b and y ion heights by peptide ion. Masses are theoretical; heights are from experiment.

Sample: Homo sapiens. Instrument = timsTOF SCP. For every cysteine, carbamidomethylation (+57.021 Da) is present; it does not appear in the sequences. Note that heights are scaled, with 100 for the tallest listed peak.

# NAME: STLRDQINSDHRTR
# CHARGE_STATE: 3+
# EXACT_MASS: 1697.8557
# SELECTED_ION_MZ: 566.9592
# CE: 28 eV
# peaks
563.789 [100] "y9^2"
621.303 [41] "y10^2"
276.167 [41] "y2"
573.299 [38] "b5"
508.262 [33] "b9^2"
386.196 [30] "y6^2"
432.268 [25] "y3"
285.167 [23] "y4^2"
701.358 [14] "b6"
1130.544 [8] "b10"

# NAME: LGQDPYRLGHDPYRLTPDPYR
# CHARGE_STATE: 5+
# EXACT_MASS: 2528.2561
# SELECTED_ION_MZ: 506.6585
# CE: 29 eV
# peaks
435.235 [100] "y3"
639.336 [37] "y10^2"
850.431 [18] "y14^2"
511.251 [17] "b5"
299.171 [16] "b3"
550.262 [14] "y4"
338.182 [13] "y2"
830.416 [12] "b7"
647.315 [12] "y5"
793.889 [9] "y13^2"
414.198 [9] "b4"
891.458 [8] "b15^2"
696.849 [7] "y11^2"
748.362 [7] "y6"
861.446 [4] "y7"
590.809 [2] "y9^2"

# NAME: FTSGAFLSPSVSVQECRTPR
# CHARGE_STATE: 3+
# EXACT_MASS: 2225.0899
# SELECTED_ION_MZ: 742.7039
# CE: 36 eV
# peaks
708.357 [100] "y12^2"
808.415 [93] "y14^2"
249.123 [63] "b2"
917.467 [61] "y16^2"
751.873 [57] "y13^2"
989.494 [40] "y18^2"
616.314 [35] "y10^2"
265.164 [33] "y4^2"
881.949 [32] "y15^2"
272.172 [30] "y2"
1040.018 [29] "y19^2"
523.264 [27] "y8^2"
945.978 [25] "y17^2"
689.351 [24] "y5"
611.282 [22] "b6"
1045.521 [22] "y8"
464.214 [20] "b5"
995.483 [20] "b10"
659.830 [18] "y11^2"
373.219 [14] "y3"
393.177 [13] "b4"
811.398 [13] "b8"
529.320 [6] "y4"
724.366 [5] "b7"

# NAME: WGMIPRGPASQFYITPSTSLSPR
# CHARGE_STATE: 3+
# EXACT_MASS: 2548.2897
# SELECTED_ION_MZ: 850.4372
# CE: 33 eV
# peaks
473.254 [100] "y9^2"
746.364 [83] "b13^2"
529.796 [79] "y10^2"
591.298 [74] "b11^2"
422.730 [71] "y8^2"
371.197 [60] "b6^2"
853.430 [56] "b15^2"
1058.584 [55] "y10"
559.320 [51] "y5"
375.149 [48] "b3"
945.500 [47] "y9"
844.452 [46] "y8"
611.327 [46] "y11^2"
747.400 [46] "y7"
244.108 [45] "b2"
472.288 [42] "y4"
876.452 [42] "y16^2"
895.461 [41] "b8"
901.956 [40] "b16^2"
945.472 [40] "b17^2"
802.906 [39] "b14^2"
1153.602 [38] "y21^2"
527.269 [35] "b10^2"
664.832 [35] "b12^2"
1181.588 [31] "b11"
359.204 [29] "y3"
1328.657 [22] "b12"
1053.530 [17] "b10"
741.386 [14] "b6"
488.233 [7] "b4"

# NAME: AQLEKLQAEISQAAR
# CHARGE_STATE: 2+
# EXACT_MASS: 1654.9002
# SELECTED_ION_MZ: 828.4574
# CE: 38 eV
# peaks
313.187 [100] "b3"
442.230 [80] "b4"
445.252 [72] "y4"
532.284 [72] "y5"
645.368 [62] "y6"
1086.590 [61] "y10"
845.448 [51] "y8"
317.193 [42] "y3"
1214.685 [42] "y11"
882.504 [41] "b8"
811.467 [40] "b7"
570.325 [37] "b5"
1011.547 [33] "b9"
774.410 [22] "y7"
683.409 [21] "b6"
973.506 [20] "y9"

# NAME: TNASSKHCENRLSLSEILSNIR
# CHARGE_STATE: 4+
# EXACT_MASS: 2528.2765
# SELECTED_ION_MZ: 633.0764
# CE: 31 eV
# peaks
602.362 [100] "y5"
971.002 [97] "y16^2"
402.246 [59] "y3"
489.278 [56] "y4"
715.446 [55] "y6"
902.473 [47] "y15^2"
589.294 [45] "b6"
216.098 [27] "b2"
931.521 [21] "y8"
907.926 [18] "b16^2"

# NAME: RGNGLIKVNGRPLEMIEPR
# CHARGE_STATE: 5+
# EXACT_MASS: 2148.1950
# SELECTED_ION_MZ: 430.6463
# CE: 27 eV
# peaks
498.278 [100] "b5"
631.876 [72] "b12^2"
328.173 [71] "b3"
272.172 [64] "y2"
752.939 [58] "b14^2"
385.194 [55] "b4"
514.298 [54] "y4"
656.346 [54] "y11^2"
444.236 [53] "y7^2"
611.362 [53] "b6"
401.214 [51] "y3"
774.381 [40] "y6"
492.763 [39] "y8^2"
583.349 [34] "b11^2"
705.880 [28] "y12^2"
645.339 [16] "y5"
984.518 [8] "y8"
739.457 [7] "b7"
688.418 [6] "b13^2"

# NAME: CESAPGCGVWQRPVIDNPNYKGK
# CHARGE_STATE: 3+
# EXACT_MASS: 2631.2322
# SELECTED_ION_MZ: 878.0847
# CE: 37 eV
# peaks
700.886 [100] "y12^2"
448.150 [97] "b4"
545.202 [93] "b5"
1093.052 [90] "y19^2"
820.431 [84] "y7"
694.795 [81] "b12^2"
764.915 [69] "y13^2"
792.856 [68] "b14^2"
622.835 [67] "y11^2"
963.933 [61] "b17^2"
1172.087 [61] "y21^2"
332.229 [57] "y3"
857.955 [53] "y14^2"
290.081 [44] "b2"
468.233 [44] "y8^2"
377.113 [30] "b3"
706.388 [23] "y6"

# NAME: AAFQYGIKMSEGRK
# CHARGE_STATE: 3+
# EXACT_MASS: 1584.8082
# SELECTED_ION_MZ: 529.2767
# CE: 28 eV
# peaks
503.279 [100] "y9^2"
722.374 [81] "y12^2"
642.308 [56] "b12^2"
360.235 [53] "y3"
648.840 [52] "y11^2"
489.278 [50] "y4"
576.310 [49] "y5"
757.893 [48] "y13^2"
948.530 [43] "y8"
879.472 [42] "b8"
1005.551 [42] "y9"
418.226 [40] "y7^2"
418.208 [39] "b4"
707.350 [38] "y6"
638.293 [25] "b6"
584.811 [21] "y10^2"
290.150 [13] "b3"
835.445 [7] "y7"

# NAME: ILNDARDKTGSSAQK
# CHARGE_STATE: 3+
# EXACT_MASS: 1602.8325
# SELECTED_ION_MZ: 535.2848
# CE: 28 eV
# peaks
689.339 [100] "y13^2"
745.882 [90] "y14^2"
577.294 [87] "y6"
665.341 [57] "b13^2"
632.318 [54] "y12^2"
463.756 [46] "b8^2"
806.437 [44] "y8"
729.371 [40] "b14^2"
798.410 [34] "b7"
678.342 [32] "y7"
574.805 [28] "y11^2"
926.505 [28] "b8"
539.286 [20] "y10^2"
514.280 [19] "b9^2"